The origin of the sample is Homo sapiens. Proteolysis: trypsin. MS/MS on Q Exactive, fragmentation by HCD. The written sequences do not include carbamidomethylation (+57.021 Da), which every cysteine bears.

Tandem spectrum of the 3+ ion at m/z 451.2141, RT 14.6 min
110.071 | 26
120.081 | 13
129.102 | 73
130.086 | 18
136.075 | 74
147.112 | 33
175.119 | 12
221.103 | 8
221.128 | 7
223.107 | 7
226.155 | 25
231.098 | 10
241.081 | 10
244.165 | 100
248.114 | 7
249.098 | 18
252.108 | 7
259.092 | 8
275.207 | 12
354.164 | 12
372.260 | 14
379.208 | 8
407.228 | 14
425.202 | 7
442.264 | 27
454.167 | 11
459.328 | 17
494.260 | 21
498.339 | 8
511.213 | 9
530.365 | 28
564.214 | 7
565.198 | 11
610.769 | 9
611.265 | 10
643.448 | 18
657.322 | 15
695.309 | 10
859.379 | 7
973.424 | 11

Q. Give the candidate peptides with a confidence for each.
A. IQHNSDYSYPK
Confidence in the match: secure

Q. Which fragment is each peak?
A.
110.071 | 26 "Imm-H"
120.081 | 13 "n/a"
129.102 | 73 "y1-H2O"
130.086 | 18 "y1-NH3"
136.075 | 74 "Imm-Y"
147.112 | 33 "y1"
175.119 | 12 "n/a"
221.103 | 8 "n/a"
221.128 | 7 "n/a"
223.107 | 7 "n/a"
226.155 | 25 "y2-H2O"
231.098 | 10 "n/a"
241.081 | 10 "n/a"
244.165 | 100 "y2"
248.114 | 7 "n/a"
249.098 | 18 "n/a"
252.108 | 7 "int. HN"
259.092 | 8 "n/a"
275.207 | 12 "n/a"
354.164 | 12 "n/a"
372.260 | 14 "n/a"
379.208 | 8 "b3"
407.228 | 14 "y3"
425.202 | 7 "n/a"
442.264 | 27 "n/a"
454.167 | 11 "int. HNSD"
459.328 | 17 "n/a"
494.260 | 21 "y4"
498.339 | 8 "n/a"
511.213 | 9 "n/a"
530.365 | 28 "n/a"
564.214 | 7 "n/a"
565.198 | 11 "n/a"
610.769 | 9 "y10-H2O^2+"
611.265 | 10 "y10-NH3^2+"
643.448 | 18 "n/a"
657.322 | 15 "y5"
695.309 | 10 "b6"
859.379 | 7 "y7"
973.424 | 11 "y8"

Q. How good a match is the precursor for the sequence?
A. The theoretical m/z is 451.2141, which gives an error of 0.0 ppm.

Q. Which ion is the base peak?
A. The annotation at m/z 244.165 is y2, which stands for the last 2 residues (PK), charge 1+.

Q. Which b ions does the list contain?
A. b3 and b6.

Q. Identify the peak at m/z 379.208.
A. Identity of m/z 379.208: b3 - the first 3 residues (IQH), charge 1+.